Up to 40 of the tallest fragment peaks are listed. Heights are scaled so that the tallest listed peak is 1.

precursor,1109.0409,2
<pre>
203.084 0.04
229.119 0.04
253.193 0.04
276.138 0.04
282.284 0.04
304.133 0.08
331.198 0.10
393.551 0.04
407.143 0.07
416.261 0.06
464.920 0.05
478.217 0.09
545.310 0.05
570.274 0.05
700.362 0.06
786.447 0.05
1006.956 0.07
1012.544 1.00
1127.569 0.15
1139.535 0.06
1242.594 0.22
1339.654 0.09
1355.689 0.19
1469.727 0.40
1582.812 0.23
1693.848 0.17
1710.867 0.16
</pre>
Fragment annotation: 331.198 = y3 +SPK, 700.362 = y7, 1139.535 = y10 +FEY, 570.274 = y10^2, 1339.654 = y12 +SI
Putative peptide: VVSTSTMATSIFEYSPNASPK (confidence 0.60)

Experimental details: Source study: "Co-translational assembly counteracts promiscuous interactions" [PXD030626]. The sample was prepared from Saccharomyces cerevisiae. Sample details: material: affinity pull-down eluate. enzyme=trypsin. Spectra were acquired on Orbitrap Fusion Lumos. Fragment m/z values are singly charged equivalents where a charge could be assigned, and as recorded otherwise.